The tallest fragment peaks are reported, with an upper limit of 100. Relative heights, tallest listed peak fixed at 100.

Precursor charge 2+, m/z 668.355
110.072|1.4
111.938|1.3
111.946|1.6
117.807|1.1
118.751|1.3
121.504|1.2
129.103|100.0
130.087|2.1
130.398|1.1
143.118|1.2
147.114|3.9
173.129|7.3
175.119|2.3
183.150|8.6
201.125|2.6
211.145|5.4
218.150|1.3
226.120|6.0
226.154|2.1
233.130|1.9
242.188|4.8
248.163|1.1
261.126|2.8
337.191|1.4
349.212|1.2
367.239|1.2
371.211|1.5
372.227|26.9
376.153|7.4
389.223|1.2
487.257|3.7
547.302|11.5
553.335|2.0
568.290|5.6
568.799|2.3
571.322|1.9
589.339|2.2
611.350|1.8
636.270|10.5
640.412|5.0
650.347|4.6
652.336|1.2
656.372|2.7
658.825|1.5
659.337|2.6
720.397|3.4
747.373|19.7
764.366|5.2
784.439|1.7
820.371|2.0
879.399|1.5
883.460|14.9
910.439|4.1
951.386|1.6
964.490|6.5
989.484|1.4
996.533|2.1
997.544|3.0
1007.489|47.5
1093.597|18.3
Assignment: SLKPYPYDPQK 99%
Modified residues: none
Formula: C63H94N14O18
Calculated monoisotopic mass: 1334.6871 Da
Matched intensity: 64%
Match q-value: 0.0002
Protein match: Glutathione-binding protein GsiB (DEACI_3785, A0A8S0X7J9)
Organism: Acididesulfobacillus acetoxydans
Observed mass: 1334.695 Da
Residues whose order the peaks leave open: S1-L2, P6-Y7, P9-Q10
Labelled peaks:
| m/z | ion |
|---|---|
| 129.10 | y(1)-H2O |
| 1007.49 | y(8) |
| 372.23 | y(3) |
| 747.37 | y(6) |
| 636.27 | internal PYPYD |
| 376.15 | internal PYD |
| 173.13 | a(2) |
| 964.49 | b(8) |
| 568.29 | y(9) 2+ |
| 910.44 | y(7) |
| 147.11 | y(1) |
| 487.26 | y(4) |
| 201.13 | b(2) |
| 589.34 | b(5) |
| 130.09 | y(1)-NH3 |
| 571.32 | b(5)-H2O |
| 989.48 | y(8)-H2O |
| 389.22 | internal KPY |
Another precursor seems to contribute: LKPIYSANVTTK (2+, m/z 667.89): b(2) 242.19, y(2) 248.16, y(3) 349.21, y(7) 720.40, y(8) 883.46, y(10) 1093.60

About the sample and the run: The sample was taken from Acididesulfobacillus acetoxydans. Proteolytic enzyme: trypsin. Note that the data were acquired on Orbitrap Exploris 480 with HCD fragmentation.